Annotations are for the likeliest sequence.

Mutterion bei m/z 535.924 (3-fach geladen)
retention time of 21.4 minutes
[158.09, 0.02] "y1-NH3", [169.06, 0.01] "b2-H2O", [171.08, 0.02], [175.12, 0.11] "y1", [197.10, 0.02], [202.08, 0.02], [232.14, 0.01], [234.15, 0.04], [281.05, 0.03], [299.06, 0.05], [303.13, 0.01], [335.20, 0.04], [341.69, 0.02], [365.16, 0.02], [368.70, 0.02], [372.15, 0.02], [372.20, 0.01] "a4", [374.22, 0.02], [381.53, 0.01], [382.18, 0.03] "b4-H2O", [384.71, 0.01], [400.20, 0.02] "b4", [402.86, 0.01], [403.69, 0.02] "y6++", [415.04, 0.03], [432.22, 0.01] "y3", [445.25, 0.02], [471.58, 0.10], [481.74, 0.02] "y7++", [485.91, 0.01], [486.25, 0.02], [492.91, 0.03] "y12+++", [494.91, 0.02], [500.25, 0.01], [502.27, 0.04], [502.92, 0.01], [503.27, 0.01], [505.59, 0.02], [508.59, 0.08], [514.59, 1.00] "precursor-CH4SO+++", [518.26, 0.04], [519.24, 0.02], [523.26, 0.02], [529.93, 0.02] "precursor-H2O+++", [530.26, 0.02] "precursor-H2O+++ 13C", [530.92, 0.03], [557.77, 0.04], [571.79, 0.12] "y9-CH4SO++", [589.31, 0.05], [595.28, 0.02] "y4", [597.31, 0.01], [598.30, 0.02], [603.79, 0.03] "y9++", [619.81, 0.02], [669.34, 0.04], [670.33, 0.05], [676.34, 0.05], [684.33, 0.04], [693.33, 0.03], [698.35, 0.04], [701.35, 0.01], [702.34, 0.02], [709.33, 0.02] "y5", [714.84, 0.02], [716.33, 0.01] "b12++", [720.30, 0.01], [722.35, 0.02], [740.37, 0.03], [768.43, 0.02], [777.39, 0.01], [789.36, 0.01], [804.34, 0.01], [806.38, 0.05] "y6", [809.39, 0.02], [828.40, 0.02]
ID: EGGRPM[Oxidation]RPNYQER - 90%
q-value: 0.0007
Residues the ladder does not order: G2-R4, P5-M6, Q11-E12

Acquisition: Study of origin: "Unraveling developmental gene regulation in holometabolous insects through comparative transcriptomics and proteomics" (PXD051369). Biological source: Bombyx mori. The digesting enzyme was trypsin. Instrument: Orbitrap Exploris 480, HCD.